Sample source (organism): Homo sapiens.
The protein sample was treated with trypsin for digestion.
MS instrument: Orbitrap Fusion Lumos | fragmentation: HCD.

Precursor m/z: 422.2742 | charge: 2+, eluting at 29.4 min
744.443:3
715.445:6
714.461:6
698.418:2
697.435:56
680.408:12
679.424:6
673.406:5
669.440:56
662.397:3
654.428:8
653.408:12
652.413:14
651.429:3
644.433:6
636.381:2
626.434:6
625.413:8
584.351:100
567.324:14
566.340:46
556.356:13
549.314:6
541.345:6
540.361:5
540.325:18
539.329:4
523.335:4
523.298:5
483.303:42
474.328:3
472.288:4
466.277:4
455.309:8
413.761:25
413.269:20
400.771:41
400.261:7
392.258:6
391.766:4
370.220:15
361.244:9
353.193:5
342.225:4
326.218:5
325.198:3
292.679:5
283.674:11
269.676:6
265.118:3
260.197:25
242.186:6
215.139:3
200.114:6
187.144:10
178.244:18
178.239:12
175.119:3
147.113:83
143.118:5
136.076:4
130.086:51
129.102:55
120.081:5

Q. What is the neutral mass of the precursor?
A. A neutral mass of 842.534 Da follows from (m/z − 1.00728) × 2.

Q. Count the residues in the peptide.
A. 7 residues long.

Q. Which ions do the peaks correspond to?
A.
y1-18	129.10
y1-17	130.09
y1	147.11
int. LT-28	187.14
b1	200.11
int. LT	215.14
y2-18	242.19
y2	260.20
b5-18^2	283.67
b5^2	292.68
a3	342.23
b3-17	353.19
y3	361.24
b3	370.22
precursor-18^2	413.27
precursor-17^2	413.76
a4	455.31
b4-17	466.28
y4	474.33
b4	483.30
a5	556.36
b5-18	566.34
b5-17	567.32
b5	584.35
y6	644.43
a6	669.44
b6-18	679.42
b6-17	680.41
b6	697.44

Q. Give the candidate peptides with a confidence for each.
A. [Carbamyl]-RGILTLK
Confidence: 90%